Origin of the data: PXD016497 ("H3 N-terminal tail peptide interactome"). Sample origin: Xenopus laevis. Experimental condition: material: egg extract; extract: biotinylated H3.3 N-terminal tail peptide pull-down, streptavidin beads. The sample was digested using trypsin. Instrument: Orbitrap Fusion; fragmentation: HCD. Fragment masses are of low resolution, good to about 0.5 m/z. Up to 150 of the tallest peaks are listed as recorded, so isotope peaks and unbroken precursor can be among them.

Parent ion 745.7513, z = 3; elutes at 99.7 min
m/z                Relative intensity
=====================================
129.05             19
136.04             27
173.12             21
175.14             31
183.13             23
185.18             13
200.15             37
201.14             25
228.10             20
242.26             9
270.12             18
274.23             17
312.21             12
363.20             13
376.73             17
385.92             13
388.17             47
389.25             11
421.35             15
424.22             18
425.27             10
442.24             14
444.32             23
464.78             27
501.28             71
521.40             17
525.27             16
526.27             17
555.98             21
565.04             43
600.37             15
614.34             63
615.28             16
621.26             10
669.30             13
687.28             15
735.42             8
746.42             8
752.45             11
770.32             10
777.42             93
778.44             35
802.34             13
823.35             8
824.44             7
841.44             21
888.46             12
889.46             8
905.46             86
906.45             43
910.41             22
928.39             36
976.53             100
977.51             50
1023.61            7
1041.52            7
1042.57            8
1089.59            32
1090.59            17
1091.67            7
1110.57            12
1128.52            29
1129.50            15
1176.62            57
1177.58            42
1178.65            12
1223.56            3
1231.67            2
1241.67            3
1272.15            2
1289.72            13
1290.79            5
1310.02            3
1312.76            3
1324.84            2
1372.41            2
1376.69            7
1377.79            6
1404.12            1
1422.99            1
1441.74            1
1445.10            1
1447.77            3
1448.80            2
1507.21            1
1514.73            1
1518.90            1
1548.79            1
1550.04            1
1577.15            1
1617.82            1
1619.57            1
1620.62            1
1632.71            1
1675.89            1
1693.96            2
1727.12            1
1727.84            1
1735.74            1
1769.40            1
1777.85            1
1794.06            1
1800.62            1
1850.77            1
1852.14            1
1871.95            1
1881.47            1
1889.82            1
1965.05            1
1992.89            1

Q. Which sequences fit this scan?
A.
1. QVTITGSTASISLAQYLINVR | confident

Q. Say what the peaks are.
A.
175.14: y1
274.23: y2
388.17: y3
501.28: y4
614.34: y5
777.42: y6
905.46: y7
976.53: y8
1089.59: y9
1176.62: y10
1289.72: y11
1376.69: y12
1447.77: y13
1548.79: y14
228.10: b2
442.24: b4
600.37: b6
687.28: b7
424.22: b4-H2O
525.27: b5-H2O
526.27: b5-NH3
669.30: b7-H2O
770.32: b8-H2O
841.44: b9-H2O
928.39: b10-H2O
464.78: b10-H2O^2
1041.52: b11-H2O
1042.57: b11-NH3
521.40: b11-H2O^2
1128.52: b12-H2O
565.04: b12-H2O^2
1241.67: b13-H2O
621.26: b13-H2O^2
1312.76: b14-H2O
802.34: b16-H2O^2
200.15: a2
1231.67: a13
888.46: y7-NH3 or y17-H2O^2
136.04: imm Y
389.25: y3 M+1
615.28: y5 M+1
778.44: y6 M+1
906.45: y7 M+1
977.51: y8 M+1
1090.59: y9 M+1
1129.50: b12-H2O M+1
1177.58: y10 M+1
1290.79: y11 M+1
1377.79: y12 M+1
1448.80: y13 M+1

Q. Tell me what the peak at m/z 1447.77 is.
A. m/z 1447.77 is labelled y13, which refers to the last 13 residues (ASISLAQYLINVR), charge 1+.

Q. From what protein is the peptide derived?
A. K Homology domain-containing protein (pcbp3.L, A0A974DR24), residues 322 to 342; the same sequence is also encoded elsewhere (other genes: 2).

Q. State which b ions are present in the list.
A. b2, b4, b6 and b7.

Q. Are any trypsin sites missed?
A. Zero missed sites.